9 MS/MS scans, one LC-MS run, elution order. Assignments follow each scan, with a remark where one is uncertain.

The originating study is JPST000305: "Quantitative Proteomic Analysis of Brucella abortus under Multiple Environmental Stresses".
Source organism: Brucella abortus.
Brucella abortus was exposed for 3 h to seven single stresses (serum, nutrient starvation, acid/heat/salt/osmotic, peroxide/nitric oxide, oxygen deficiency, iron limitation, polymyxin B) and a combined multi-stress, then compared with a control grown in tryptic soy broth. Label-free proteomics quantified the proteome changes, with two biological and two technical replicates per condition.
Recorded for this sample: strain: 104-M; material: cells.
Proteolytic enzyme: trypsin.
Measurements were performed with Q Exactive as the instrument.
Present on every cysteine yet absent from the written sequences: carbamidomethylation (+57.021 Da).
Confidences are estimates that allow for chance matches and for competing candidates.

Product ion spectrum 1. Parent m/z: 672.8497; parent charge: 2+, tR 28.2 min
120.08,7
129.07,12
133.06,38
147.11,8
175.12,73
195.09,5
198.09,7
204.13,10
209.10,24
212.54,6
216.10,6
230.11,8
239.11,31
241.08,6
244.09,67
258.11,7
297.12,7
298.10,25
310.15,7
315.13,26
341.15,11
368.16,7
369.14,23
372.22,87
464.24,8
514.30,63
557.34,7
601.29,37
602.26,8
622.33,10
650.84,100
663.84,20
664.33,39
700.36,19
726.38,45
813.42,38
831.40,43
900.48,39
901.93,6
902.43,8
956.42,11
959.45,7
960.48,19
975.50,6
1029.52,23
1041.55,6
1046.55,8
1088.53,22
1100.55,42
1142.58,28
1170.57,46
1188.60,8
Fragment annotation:
175.12,y1 +R
514.30,y4 +PLE
622.33,y11++
239.11,b2 +TH
310.15,b3 +A
831.40,b8
1041.55,b10 +PL
1170.57,b11 +E
1142.58,a11
663.84,p-H2O++
664.33,p-NH3++
Peptide: THATVVAEPLER with a sodium ion in place of a proton (+21.982 Da) (unlocalised) (0.90)

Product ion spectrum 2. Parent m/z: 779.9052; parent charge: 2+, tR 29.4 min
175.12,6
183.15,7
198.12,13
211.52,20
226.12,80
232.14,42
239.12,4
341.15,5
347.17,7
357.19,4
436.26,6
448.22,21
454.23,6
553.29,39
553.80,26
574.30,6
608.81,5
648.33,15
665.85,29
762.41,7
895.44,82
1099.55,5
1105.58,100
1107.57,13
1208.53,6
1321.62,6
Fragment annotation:
175.12,y1 +R
232.14,y2 +G
347.17,y3 +N(deam)
574.30,y6 +GAV
895.44,y9 +PSH
448.22,y9++
1105.58,y11 +PL
553.29,y11++
665.85,y13++ +PQ
454.23,b4
608.81,y12-NH3++
198.12,int(PQ-CO)
226.12,int(PQ)
341.15,int(DPQ)
436.26,int(PQPL)
Peptide: IDPQPLPSHGAVN(deam)GR (0.99)
Molecular formula: C67H107N21O22 | Monoisotopic mass: 1557.7900 Da | Error: +3.8 ppm

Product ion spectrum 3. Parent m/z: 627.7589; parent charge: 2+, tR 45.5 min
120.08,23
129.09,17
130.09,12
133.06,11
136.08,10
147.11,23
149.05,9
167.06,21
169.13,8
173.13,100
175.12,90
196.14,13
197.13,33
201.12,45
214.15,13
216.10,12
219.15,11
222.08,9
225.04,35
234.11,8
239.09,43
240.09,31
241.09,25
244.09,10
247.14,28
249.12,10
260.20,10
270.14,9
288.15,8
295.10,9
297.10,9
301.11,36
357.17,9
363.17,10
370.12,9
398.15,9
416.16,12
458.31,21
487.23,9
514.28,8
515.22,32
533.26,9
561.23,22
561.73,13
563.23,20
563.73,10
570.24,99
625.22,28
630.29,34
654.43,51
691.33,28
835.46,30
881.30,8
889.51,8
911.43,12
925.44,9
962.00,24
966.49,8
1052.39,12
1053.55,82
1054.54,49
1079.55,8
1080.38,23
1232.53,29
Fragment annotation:
175.12,y1 +R
630.29,y4 +YYE
570.24,y8++
244.09,b2 +DQ
357.17,b3 +L
625.22,b5 +MD(na)
1080.38,b8 +YYE
881.30,y6-NH3
561.23,y8-H2O++
561.73,y8-NH3++
216.10,a2
1052.39,a8
136.08,immonium Y
Peptide: DQLMDYYER, carrying a sodium ion in place of a proton (+21.982 Da) at an undetermined site (0.90)

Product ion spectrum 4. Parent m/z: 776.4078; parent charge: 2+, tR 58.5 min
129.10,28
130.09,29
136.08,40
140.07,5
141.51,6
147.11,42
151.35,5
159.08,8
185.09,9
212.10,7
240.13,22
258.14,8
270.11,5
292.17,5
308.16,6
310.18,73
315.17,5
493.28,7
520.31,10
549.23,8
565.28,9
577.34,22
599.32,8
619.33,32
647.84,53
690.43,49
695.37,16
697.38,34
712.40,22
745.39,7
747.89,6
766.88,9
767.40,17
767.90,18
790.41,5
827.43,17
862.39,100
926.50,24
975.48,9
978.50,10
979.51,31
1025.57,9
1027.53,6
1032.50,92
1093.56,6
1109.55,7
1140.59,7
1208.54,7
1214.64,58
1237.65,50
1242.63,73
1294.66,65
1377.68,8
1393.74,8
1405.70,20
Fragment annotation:
147.11,y1 +K
310.18,y2 +Y
520.31,y4 +PL
577.34,y5 +G
690.43,y6 +I
827.43,y7 +D(na)
926.50,y8 +V
1025.57,y9 +V
1140.59,y10 +D
1237.65,y11 +P
619.33,y11++
1294.66,y12 +G
647.84,y12++
1393.74,y13 +V
697.38,y13++
747.89,y14++ +T
159.08,b2 +GT
258.14,b3 +V
315.17,b4 +G
862.39,b9
975.48,b10 +I
1032.50,b11 +G
1242.63,b13 +PL
1405.70,b14 +Y
129.10,y1-H2O
130.09,y1-NH3
292.17,y2-H2O
240.13,b3-H2O
1214.64,a13
767.40,p-H2O++
767.90,p-NH3++
270.11,int(GPD)
136.08,immonium Y
Peptide: GTVGPDVVDIGPLYK and a sodium ion in place of a proton (+21.982 Da), position not fixed by the fragments (0.90)

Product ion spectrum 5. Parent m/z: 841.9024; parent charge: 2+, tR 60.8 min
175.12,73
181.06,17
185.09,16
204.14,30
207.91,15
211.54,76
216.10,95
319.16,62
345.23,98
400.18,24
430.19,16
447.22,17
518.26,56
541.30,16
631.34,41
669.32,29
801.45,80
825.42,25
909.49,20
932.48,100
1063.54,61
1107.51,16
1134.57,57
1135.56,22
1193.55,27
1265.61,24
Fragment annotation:
204.14,y2 +GK
319.16,y3 +N(deam)
447.22,y4 +Q
518.26,y5 +A
631.34,y6 +L
801.45,y8 +GL
932.48,y9 +M
1063.54,y10 +M
1134.57,y11 +A
1265.61,y12 +M
216.10,b2 +SQ
430.19,y4-NH3
400.18,b4-H2O
Peptide: SQTTMAMMGLLAQN(deam)GK (0.99)
Molecular formula: C68H119N19O24S3 | Monoisotopic mass: 1681.7837 Da | Error: +3.9 ppm

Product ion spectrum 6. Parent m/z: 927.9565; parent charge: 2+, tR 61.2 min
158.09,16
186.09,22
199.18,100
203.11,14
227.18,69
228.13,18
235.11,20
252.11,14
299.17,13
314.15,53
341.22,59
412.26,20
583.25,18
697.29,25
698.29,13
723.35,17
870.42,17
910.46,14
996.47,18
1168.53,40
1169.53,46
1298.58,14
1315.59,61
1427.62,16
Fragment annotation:
583.25,y4
697.29,y5 +N
996.47,y8 +SLV
1168.53,y10 +GD
1315.59,y11 +F
227.18,b2 +IL
341.22,b3 +N
412.26,b4 +A
1298.58,y11-NH3
199.18,a2
158.09,int(NA-CO)
186.09,int(NA)
228.13,int(LN)
252.11,int(NH)
299.17,int(LNA)
314.15,int(NAQ)
1169.53,y10 iso1
Peptide: ILNAQFGDSLVNHYTY (0.99)
Molecular formula: C85H123N21O26 | Monoisotopic mass: 1853.8948 Da | Error: +2.0 ppm

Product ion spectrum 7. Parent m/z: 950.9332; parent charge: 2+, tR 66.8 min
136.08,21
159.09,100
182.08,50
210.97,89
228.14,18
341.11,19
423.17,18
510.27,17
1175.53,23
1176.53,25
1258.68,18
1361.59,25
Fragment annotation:
182.08,y1 +Y
510.27,b5
1175.53,b12
1361.59,b13 +W
423.17,y3-H2O
228.14,int(VQ)
136.08,immonium Y
159.09,immonium W
1176.53,b12 iso1
Peptide: VPQANVDSSYGGWVQMY (0.90)
Molecular formula: C85H121N21O27S | Monoisotopic mass: 1899.8461 Da | Error: +3.0 ppm

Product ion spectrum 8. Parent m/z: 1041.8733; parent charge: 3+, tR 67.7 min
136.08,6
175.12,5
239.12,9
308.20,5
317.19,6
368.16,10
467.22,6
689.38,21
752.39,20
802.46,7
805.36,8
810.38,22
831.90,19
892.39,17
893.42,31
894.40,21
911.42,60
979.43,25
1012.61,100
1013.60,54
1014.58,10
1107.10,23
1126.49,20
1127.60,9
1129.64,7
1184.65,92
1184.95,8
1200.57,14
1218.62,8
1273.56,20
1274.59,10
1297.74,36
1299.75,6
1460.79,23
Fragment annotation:
175.12,y1 +R
317.19,y3 +AA
689.38,y6 +MQI
802.46,y7 +L
1012.61,y9 +PL
1127.60,y10 +D
1184.65,y11 +G
1297.74,y12 +L
1460.79,y13 +Y
239.12,b2 +TH
368.16,b3 +E
467.22,b4 +V
810.38,b7 +TNQ
911.42,b8 +T
1218.62,b11 +PPI
831.90,b16++
893.42,b8-H2O
894.40,b8-NH3
308.20,int(PPI)
136.08,immonium Y
Peptide: THEVTNQTPPITGTNAYLGDPLLMQIAAR via the M+1 peak (0.99)
Molecular formula: C136H220N38O44S | Monoisotopic mass: 3121.5866 Da

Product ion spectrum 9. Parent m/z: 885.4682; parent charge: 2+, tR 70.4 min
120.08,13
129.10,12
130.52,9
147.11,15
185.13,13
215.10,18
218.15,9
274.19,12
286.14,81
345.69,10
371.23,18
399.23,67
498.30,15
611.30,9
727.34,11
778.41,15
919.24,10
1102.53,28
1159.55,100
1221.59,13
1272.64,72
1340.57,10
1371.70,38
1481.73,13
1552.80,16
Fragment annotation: none
Peptide: unidentified